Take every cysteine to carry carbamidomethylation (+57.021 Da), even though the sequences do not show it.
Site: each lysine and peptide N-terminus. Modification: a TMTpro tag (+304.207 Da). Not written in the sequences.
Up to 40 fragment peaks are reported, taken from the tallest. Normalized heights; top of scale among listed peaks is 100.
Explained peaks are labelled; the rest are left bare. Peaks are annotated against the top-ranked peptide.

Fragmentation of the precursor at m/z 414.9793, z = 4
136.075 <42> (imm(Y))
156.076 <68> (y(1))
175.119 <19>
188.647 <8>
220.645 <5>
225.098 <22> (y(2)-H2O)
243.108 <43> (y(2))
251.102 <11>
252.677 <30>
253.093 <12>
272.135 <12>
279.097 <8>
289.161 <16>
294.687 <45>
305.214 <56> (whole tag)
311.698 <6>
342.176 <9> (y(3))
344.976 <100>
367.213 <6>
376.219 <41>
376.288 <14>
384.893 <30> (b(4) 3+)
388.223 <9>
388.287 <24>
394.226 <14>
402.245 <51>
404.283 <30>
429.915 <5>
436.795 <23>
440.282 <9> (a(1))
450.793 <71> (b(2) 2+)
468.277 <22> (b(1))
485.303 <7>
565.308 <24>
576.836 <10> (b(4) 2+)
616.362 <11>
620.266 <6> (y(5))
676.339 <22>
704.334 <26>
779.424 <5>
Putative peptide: YKHDYVSH
Match confidence: very high
Modified residues: only the fixed ones; Formula: C64[13C]14H115N15[15N]4O20; Precursor mass error: -2.2 ppm; Backbone bonds with an ion: 7 of 7; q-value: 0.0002; Source protein: TP53-binding protein 1 (TP53BP1, Q12888); Order not shown by the fragments: none

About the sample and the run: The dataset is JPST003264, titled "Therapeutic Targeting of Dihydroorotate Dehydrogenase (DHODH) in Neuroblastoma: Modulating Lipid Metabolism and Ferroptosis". The sample is from Homo sapiens. The sample: strain: SK-N-BE(2)C; material: cells; medium: DMEM with 10% fetal bovine serum; mixed conditions: Regorafenib vs DMSO vehicle, DHODH shRNA knockdown vs LacZ control; fraction: fraction 7. The proteins underwent trypsin digestion. MS instrument: Orbitrap Fusion Lumos | fragmentation: HCD.